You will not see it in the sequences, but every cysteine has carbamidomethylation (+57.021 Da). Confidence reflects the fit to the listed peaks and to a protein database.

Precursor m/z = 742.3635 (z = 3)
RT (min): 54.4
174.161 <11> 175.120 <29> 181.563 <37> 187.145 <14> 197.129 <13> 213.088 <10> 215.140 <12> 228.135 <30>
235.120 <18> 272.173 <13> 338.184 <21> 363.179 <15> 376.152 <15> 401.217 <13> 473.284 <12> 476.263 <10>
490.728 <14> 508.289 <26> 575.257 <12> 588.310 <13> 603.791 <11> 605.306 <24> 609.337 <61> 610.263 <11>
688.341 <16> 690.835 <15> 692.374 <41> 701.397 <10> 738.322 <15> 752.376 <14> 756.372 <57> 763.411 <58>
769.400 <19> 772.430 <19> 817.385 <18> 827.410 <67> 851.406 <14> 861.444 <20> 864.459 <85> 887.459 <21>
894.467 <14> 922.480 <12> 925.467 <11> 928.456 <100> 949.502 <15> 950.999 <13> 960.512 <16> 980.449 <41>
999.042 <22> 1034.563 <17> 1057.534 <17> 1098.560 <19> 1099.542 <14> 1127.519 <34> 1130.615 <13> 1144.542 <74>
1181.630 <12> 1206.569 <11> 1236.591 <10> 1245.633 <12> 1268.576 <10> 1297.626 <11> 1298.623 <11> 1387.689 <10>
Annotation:
y1: 175.120
y2: 338.184
y3: 508.289
y4: 609.337
y5: 756.372
y6: 827.410
y7: 928.456
y8: 1098.560
y9: 1245.633
y14²⁺: 925.467
b3: 376.152
b5: 610.263
b6: 738.322
b7: 851.406
b8: 980.449
b8²⁺: 490.728
b9: 1127.519
b10: 1297.626
y5-CH4SO: 692.374
y6-CH4SO: 763.411
y7-CH4SO: 864.459
y8-CH4SO: 1034.563
y9-CH4SO: 1181.630
b11-H2O²⁺: 690.835
internal PHQ: 363.179
internal PHQL: 476.263
internal PDPHQ: 575.257
internal PHQLE: 605.306
internal PDPHQL: 688.341
internal PHQLEF: 752.376
b10+i: 1298.623
Best match: YPDPHQLEFK[Acetyl]TAM[Oxidation]TK[Acetyl]YR (prob. 90%)
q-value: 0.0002
From protein: Histidinol-phosphate aminotransferase (HIS5, P07172)
Precursor neutral mass: 2224.069 Da

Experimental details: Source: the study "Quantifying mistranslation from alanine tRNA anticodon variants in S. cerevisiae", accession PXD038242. Species: Saccharomyces cerevisiae. Recorded for this sample: material: cells; medium: medium lacking leucine and uracil. Proteins were proteolysed with trypsin. Fragmentation by HCD; spectra measured on Orbitrap Eclipse.